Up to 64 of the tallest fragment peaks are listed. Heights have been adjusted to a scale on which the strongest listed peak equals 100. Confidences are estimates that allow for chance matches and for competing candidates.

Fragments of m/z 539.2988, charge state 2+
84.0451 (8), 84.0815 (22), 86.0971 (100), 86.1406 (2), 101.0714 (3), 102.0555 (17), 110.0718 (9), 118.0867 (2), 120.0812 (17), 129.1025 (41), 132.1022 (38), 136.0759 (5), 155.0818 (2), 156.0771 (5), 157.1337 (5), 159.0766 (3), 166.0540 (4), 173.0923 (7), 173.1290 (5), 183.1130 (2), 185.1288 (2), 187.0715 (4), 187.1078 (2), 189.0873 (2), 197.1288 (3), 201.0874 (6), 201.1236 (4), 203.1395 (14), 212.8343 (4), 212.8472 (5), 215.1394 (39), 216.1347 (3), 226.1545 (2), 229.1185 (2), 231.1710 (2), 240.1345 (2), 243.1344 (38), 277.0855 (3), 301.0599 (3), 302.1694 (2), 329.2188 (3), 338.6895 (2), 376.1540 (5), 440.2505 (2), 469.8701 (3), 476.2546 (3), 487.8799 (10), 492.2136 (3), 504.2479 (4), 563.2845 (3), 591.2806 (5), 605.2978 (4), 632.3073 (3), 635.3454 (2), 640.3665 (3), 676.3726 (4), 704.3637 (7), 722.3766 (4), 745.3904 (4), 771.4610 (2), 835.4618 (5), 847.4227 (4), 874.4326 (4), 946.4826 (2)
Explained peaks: 132.1022 -> y1 +L | 231.1710 -> y2 +V | 635.3454 -> y5 +KM(ox)E | 722.3766 -> y6 +S | 835.4618 -> y7 +I | 243.1344 -> b2 +LE | 847.4227 -> b7 | 704.3637 -> y6-H2O | 771.4610 -> y7-CH4SO | 215.1394 -> a2 | 173.1290 -> int IS-CO | 183.1130 -> int IS-H2O | 201.1236 -> int IS | 216.1347 -> int SK | 229.1185 -> int EV | 277.0855 -> int M(ox)E | 329.2188 -> int ISK | 376.1540 -> int M(ox)EV | 476.2546 -> int ISKM(ox) | 492.2136 -> int SKM(ox)E | 504.2479 -> int KM(ox)EV | 84.0451 -> immonium E-H2O | 84.0815 -> immonium K-NH3 | 86.0971 -> immonium L/I | 102.0555 -> immonium E
Ranked matches: {"LEISKM(ox)EVL": "99%"}
Molecular formula: C47H84N10O16S | Monoisotopic mass: 1076.5787 Da | Explained intensity: 61% | Cleavages seen: 5 of 8 | Species: Homo sapiens | Precursor neutral mass: 1076.583 Da

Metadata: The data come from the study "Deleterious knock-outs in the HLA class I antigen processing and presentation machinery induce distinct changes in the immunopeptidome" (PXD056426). Sample source (organism): Homo sapiens. Experimental condition: strain: HAP1; material: cultured cells; extract: HLA class I immunopeptides (W6/32 immunoprecipitation). Enzyme field: none; sample not digested. Acquired on Q Exactive HF with HCD.